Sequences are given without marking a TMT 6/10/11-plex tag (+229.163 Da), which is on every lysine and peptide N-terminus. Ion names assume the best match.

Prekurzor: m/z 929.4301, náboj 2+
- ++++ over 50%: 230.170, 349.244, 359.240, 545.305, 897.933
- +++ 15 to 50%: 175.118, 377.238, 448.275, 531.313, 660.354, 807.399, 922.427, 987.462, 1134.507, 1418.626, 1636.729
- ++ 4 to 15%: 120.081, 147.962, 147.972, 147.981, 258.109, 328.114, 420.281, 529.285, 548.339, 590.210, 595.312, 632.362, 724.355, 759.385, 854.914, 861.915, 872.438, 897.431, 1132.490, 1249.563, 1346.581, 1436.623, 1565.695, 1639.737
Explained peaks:
175.118 y1 +R
359.240 y3 +AL
545.305 y5 +AD
807.399 y7 +FD
922.427 y8 +D
1134.507 y10 +PD
377.238 b1 +F
448.275 b2 +A
595.312 b3 +M(ox)
724.355 b4 +E
1346.581 y12-CH4SO
531.313 b3-CH4SO
660.354 b4-CH4SO
872.438 b6-CH4SO
987.462 b7-CH4SO
1249.563 b9-CH4SO
349.244 a1
420.281 a2
897.431 p-CH4SO(2+)
258.109 internal ADA
328.114 internal PDD
590.210 internal PDDFD
120.081 immonium F
230.170 tag ion
Candidates:
#1 FAM(ox)EPDDFDADALR (99%)
PTMs: oxidation on M3
Elemental formula: C78[13C]4H121N18[15N]O28S
Intensity explained: 73%
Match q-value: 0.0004
Observed mass: 1856.846 Da
Order not fixed by the main ion series: P5-D6, F8-D9, A10-D11, A12-L13

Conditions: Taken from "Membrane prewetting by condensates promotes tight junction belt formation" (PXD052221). Species of origin: Canis lupus familiaris. Recorded for this sample: strain: MDCK-II. Enzyme used for proteolysis: trypsin. Analysis was carried out on Orbitrap Fusion Lumos.